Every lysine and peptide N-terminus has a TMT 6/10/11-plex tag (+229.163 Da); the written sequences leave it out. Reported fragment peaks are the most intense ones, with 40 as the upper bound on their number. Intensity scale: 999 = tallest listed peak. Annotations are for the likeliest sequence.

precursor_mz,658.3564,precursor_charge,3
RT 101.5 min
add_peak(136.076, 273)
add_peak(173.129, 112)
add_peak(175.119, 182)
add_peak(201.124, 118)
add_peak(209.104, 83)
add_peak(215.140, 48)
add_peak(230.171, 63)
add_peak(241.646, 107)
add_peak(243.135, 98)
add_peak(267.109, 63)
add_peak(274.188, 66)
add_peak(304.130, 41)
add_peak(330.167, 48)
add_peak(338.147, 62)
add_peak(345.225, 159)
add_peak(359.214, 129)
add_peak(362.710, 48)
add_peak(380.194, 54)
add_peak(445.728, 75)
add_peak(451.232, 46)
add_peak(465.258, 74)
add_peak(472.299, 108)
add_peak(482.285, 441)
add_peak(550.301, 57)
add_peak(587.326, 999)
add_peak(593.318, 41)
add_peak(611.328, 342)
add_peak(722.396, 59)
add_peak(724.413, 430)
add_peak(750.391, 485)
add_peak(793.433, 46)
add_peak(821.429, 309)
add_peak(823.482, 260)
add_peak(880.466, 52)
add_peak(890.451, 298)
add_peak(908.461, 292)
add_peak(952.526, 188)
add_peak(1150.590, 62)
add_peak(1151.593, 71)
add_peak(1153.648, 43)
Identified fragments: 587.326 b3; 750.391 b4; 482.285 y4; 724.413 y6; 611.328 y5; 821.429 b5; 890.451 b6-H2O; 908.461 b6; 136.076 imm(Y); 823.482 y7; 952.526 y8; 175.119 y1; 345.225 y3; 359.214 b1; 201.124 int. SL; 173.129 int. SL-CO; 472.299 b2; 241.646 y4^2; 243.135 int. LE; 209.104 int. HA; 465.258 y4-NH3; 1151.593 b8+i; 274.188 y2; 230.171 intact tag; 267.109 int. EH; 338.147 int. EHA; 1150.590 b8; 722.396 a4; 380.194 int. LEH; 880.466 a6; 362.710 y6^2; 215.140 int. LE-CO; 330.167 int. SLE; 451.232 int. LEHA; 793.433 a5; 593.318 y5-H2O
Plausible peptides: {"ELDYASLEVLEHAVR": "secure, 99%"}
Modifications: only the fixed ones
Bonds covered: 14 of 14
Neutral mass: 1972.047 Da

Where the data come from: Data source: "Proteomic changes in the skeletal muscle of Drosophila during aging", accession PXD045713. The sample analysed here came from Drosophila melanogaster. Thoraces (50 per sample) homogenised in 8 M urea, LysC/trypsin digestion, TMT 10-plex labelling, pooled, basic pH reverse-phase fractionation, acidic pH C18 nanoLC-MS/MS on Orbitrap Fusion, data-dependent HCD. Sample details: run type: fraction series; strain: w1118; material: thorax (skeletal muscle), male; mixed conditions: age 1 week and 8 weeks; fraction: 11. Enzyme: trypsin. Which instrument and fragmentation? Orbitrap Fusion and HCD.